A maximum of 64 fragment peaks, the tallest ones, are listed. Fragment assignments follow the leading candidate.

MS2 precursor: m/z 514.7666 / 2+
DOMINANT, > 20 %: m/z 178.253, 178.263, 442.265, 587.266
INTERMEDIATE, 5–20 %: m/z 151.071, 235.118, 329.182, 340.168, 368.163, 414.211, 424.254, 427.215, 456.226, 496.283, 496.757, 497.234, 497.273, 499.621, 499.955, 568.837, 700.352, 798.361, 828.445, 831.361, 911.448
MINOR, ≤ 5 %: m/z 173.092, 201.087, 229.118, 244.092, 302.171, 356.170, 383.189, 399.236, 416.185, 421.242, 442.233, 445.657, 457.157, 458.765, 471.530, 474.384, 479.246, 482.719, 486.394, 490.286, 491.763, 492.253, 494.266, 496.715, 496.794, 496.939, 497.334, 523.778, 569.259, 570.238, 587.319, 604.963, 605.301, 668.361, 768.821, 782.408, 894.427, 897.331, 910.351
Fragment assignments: a(2) = 173.092 | b(2) = 201.087 | y(2)-H2O = 229.118 | b(3) = 329.182 | b(7)-NH3(2+) = 383.189 | b(4)-H2O = 424.254 | b(4) = 442.265 | b(8)(2+) = 456.226 | y(8)(2+) = 479.246 | y(5)-H2O = 569.259 | y(5)-NH3 = 570.238 | y(5) = 587.266 | b(6) = 668.361 | y(6) = 700.352 | b(7) = 782.408 | y(7) = 828.445 | b(8)-NH3 = 894.427 | b(8) = 911.448
Best candidate: AEKIPENEV - secure
Modified residues: none | Calculated mass: 1027.5186 Da | Error: +0.1 ppm | Bond coverage: 7 of 8 | Source protein: Intersectin-1 (ITSN1, Q15811) | Taxon: Homo sapiens | Stretches of unproven order: P5-E6

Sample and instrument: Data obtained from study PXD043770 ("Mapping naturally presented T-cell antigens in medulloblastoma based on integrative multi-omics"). Derived from Homo sapiens. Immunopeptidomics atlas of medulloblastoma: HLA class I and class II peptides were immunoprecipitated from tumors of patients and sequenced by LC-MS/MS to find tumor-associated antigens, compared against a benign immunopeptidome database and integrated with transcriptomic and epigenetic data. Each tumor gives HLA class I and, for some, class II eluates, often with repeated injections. The peptides were not produced by a protease digestion step. The mass spectrometer used was Orbitrap Fusion Lumos, with CID as the fragmentation method.